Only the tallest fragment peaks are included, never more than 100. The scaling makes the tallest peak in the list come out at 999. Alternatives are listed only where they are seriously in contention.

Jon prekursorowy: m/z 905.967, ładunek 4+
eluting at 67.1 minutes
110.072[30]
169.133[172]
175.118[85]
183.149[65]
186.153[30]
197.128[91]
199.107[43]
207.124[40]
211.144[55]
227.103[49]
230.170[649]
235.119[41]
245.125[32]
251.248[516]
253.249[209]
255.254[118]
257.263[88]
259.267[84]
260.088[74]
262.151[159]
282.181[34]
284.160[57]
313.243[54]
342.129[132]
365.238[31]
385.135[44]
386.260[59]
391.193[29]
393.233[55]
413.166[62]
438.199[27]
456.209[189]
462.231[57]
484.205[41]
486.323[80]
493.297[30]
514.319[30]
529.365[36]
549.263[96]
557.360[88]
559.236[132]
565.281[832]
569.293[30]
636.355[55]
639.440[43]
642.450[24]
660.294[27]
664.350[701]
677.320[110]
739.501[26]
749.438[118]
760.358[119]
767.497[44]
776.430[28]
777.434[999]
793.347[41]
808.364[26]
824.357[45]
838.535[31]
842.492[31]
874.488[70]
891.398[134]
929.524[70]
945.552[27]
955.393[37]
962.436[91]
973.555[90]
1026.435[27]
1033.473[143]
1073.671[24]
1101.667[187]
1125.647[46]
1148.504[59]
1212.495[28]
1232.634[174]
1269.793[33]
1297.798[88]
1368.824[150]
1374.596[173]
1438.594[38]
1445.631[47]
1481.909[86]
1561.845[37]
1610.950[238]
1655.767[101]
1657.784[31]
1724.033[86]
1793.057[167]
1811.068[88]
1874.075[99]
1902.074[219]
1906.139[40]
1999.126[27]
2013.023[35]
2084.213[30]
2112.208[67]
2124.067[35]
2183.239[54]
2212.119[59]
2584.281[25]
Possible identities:
1) (+229.16)-YGDVLPVSGDLAQK(+229.16)PIAPEDAAMM(+15.99)QSAESR [60%]
2) (+229.16)-YGDVLPVSGDLAQK(+229.16)PIAPEDAAM(+15.99)MQSAESR [35%]
Too few site-determining ions to place the modification firmly.
Species: Pisum sativum
Peak identities (first sequence): 175.12 [y1] | 262.15 [y2] | 391.19 [y3] | 462.23 [y4] | 549.26 [y5] | 677.32 [y6] | 824.36 [y7] | 955.39 [y8] | 1026.44 [y9] | 1212.50 [y11] | 1438.59 [y13] | 393.23 [b1] | 565.28 [b3] | 664.35 [b4] | 777.43 [b5] | 874.49 [b6] | 973.56 [b7] | 1232.63 [b10] | 1902.07 [b14] | 1999.13 [b15] | 2112.21 [b16] | 2183.24 [b17] | 245.13 [y2-NH3] | 660.29 [y6-NH3] | 760.36 [y7-CH4SO] | 891.40 [y8-CH4SO] | 962.44 [y9-CH4SO] | 1033.47 [y10-CH4SO] | 1148.50 [y11-CH4SO] | 1374.60 [y13-CH4SO] | 1445.63 [y14-CH4SO] | 1655.77 [y16-CH4SO] | 2013.02 [y17-CH4SO] | 2212.12 [y19-CH4SO] | 2584.28 [y23-CH4SO] | 365.24 [a1] | 636.36 [a4] | 749.44 [a5] | 1874.08 [a14] | 2084.21 [a16] | 260.09 [SGD internal] | 282.18 [PIA internal] | 284.16 [PVS internal] | 342.13 [PED internal] | 413.17 [APED internal] | 456.21 [PVSGD internal] | 484.21 [PEDAA internal] | 557.36 [AQK(+229.16) internal] | 569.29 [PVSGDL internal] | 639.44 [K(+229.16)PIA internal] | 230.17 [cleaved tag]

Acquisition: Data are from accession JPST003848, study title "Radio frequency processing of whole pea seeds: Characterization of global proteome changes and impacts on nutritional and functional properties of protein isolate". organism=Lathyrus oleraceus subsp. oleraceus. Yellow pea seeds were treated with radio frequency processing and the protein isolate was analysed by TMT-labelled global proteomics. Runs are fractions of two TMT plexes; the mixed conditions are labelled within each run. Conditions of this sample: material: seed protein isolate. Cleavage enzyme: trypsin. Instrument used: Q Exactive.